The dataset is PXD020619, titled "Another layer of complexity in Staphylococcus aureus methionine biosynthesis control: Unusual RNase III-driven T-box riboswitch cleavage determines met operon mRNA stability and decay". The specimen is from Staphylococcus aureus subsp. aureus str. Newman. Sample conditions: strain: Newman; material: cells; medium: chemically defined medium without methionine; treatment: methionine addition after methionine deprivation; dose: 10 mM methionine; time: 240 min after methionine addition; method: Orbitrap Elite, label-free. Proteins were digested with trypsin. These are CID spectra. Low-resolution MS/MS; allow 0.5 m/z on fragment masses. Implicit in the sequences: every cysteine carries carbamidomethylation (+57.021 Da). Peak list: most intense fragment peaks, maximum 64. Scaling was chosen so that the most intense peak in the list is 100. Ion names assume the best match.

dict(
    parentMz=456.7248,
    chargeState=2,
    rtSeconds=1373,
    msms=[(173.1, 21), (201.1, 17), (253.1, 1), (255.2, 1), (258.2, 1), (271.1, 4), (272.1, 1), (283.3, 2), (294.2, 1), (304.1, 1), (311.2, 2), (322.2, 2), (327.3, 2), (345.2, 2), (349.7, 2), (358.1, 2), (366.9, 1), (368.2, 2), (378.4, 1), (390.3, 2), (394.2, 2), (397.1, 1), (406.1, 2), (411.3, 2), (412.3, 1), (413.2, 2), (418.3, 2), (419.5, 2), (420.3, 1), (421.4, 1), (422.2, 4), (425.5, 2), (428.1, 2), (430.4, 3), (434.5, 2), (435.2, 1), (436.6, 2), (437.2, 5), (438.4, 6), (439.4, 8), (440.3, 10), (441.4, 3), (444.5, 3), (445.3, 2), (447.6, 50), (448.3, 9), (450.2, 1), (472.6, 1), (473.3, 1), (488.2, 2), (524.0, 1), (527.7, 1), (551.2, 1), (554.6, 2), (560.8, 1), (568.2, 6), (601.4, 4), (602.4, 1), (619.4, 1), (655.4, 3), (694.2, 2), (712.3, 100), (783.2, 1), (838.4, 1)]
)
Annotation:
- 271.1: y2+
- 358.1: y3+
- 568.2: y5+
- 655.4: y6+
- 712.3: y7+
- 201.1: b2+
- 437.2: y4-H2O+
- 440.3: b5-H2O+
- 173.1: a2+
- 447.6: precursor-H2O++
- 441.4: b5-H2O+ iso1
Peptide candidates:
#1 TVGSLPSHD (99%)
Modifications: none; Molecular formula: C38H61N11O15; Theoretical neutral mass: 911.4349 Da; Cleavages seen: 5 of 8; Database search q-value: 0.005; Measured neutral mass: 911.435 Da; Termini: one end was not made by the enzyme; Order not fixed by the main ion series: T1-V2, L5-P6, H8-D9